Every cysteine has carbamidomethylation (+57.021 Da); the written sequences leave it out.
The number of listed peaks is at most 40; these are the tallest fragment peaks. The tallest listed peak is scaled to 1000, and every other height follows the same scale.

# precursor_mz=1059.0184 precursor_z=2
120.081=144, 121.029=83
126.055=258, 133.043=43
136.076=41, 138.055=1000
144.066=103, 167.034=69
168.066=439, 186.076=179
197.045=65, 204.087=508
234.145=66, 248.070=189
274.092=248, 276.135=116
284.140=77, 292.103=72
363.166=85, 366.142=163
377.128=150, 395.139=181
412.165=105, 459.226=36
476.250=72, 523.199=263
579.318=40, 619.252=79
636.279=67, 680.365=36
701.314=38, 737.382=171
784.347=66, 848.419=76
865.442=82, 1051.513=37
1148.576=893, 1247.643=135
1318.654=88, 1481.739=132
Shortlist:
* CSFQIYAVPWQGTMTLSK: 99%
PTMs: only the fixed ones; Mass error: +4.8 ppm; Matched intensity: 47%; Bonds covered: 12 of 17; Source protein: Cystatin-C (CST3, P01034); Species: Homo sapiens; Precursor neutral mass: 2116.022 Da
Peak labels: 120.081 (immonium F), 133.043 (a1), 136.076 (immonium Y), 234.145 (y2), 248.070 (b2), 276.135 (int FQ), 284.140 (int PW), 363.166 (int SFQ), 377.128 (b3-H2O), 395.139 (b3), 476.250 (int SFQI), 523.199 (b4), 579.318 (y5), 619.252 (b5-NH3), 636.279 (b5), 680.365 (y6), 737.382 (y7), 848.419 (y8-NH3), 865.442 (y8), 1051.513 (y9), 1148.576 (y10), 1247.643 (y11), 1481.739 (y13)

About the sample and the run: Sample species: Homo sapiens. The sample: material: cerebrospinal fluid; method: label-free nanoLC-MS/MS, Q Exactive DDA Top12. The experiment used HCD for fragmentation.